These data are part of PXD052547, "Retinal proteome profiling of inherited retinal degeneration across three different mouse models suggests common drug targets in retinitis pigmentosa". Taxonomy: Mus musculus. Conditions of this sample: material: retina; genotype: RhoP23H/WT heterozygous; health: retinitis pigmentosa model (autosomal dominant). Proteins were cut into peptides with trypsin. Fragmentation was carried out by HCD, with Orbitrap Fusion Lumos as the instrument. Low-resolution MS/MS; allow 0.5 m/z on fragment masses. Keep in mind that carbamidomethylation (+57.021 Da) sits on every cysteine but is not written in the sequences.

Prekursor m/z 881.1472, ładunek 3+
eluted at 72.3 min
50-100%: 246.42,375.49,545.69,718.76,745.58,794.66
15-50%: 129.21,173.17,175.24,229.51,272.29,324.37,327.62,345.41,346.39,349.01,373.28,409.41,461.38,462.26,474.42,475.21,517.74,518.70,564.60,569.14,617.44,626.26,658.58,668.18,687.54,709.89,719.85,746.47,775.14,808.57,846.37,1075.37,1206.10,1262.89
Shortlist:
- TAVKPTPIILTDQGMDLTSLAVEAR picked at isotope +1 (prob. 0.85)
Modified residues: none | Elemental formula: C115H198N30O38S | Monoisotopic mass: 2639.4204 Da | Source protein: Protein bassoon (Bsn, O88737)
Marked peaks: 173.17 [b2]; 175.24 [y1]; 246.42 [y2]; 272.29 [b3]; 373.28 [y7++]; 375.49 [y3]; 461.38 [b9++]; 474.42 [y4]; 545.69 [y5]; 626.26 [b12++]; 658.58 [y6]; 718.76 [b14++]; 745.58 [y7]; 746.47 [y7 13C]; 775.14 [b15-H2O++]; 808.57 [b8]; 846.37 [y8]; 1075.37 [b21-H2O++]; 1262.89 [y12]